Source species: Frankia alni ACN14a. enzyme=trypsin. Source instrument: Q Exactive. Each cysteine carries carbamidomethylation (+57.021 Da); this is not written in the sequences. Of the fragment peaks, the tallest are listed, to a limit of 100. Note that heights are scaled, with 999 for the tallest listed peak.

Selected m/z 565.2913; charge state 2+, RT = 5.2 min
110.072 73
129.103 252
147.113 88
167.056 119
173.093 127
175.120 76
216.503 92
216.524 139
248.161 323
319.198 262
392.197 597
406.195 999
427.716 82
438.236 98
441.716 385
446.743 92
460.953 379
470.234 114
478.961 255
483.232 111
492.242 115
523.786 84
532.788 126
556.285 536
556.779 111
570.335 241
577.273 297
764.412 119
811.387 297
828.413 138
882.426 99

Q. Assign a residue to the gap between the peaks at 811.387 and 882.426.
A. Gap 71.039: alanine (A), residue mass 71.037.

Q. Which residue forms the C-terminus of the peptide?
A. Lysine [K].

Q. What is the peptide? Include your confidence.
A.
- REQYPHATK	very high

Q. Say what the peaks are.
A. y_1 (147.113) | y_2 (248.161) | y_3 (319.198) | b_4 (577.273) | b_6 (811.387) | b_6(2+) (406.195) | b_7 (882.426) | b_7(2+) (441.716) | b_8(2+) (492.242) | y_1-H2O (129.103) | b_8-H2O(2+) (483.232) | prec-H2O(2+) (556.285) | prec-NH3(2+) (556.779) | internal AT (173.093) | imm(H) (110.072)

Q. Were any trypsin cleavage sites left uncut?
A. 1; cleavage was missed after R1.

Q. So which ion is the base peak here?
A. Assignment for m/z 406.195: b_6(2+), i.e. the first 6 residues (REQYPH), charge 2+.

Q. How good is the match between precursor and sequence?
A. Error in ppm: +0.4 (calculated m/z 565.2911).